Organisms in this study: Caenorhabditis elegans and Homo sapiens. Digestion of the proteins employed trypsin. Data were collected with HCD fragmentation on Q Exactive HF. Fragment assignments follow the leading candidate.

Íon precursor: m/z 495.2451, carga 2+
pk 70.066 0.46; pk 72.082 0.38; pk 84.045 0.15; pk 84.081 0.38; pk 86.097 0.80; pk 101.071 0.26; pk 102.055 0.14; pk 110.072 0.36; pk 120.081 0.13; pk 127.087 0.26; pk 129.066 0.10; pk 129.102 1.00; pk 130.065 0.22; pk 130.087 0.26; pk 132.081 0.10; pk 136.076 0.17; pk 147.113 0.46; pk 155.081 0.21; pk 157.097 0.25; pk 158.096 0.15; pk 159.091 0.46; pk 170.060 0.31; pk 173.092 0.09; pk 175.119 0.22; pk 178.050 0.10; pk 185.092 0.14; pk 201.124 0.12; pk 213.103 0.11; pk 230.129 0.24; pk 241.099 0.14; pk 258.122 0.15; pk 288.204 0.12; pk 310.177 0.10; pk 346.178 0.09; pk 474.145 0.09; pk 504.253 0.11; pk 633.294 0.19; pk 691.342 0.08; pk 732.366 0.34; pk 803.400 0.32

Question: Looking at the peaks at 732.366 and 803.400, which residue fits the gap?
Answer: Difference 71.034, in line with alanine (A) (residue mass 71.037).

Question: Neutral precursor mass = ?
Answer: Subtract 1.00728 from the m/z and multiply the result by 2: 988.476 Da.

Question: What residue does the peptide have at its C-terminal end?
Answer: Residue: arginine (R).

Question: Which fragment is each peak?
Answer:
- 175.119: y1+
- 504.253: y4+
- 633.294: y5+
- 732.366: y6+
- 803.400: y7+
- 258.122: b2+
- 158.096: y1-NH3+
- 230.129: a2+
- 72.082: imm. V
- 84.045: imm. E-H2O
- 102.055: imm. E
- 159.091: imm. W

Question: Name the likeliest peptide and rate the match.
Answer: WAVENNTR
How sure: almost certain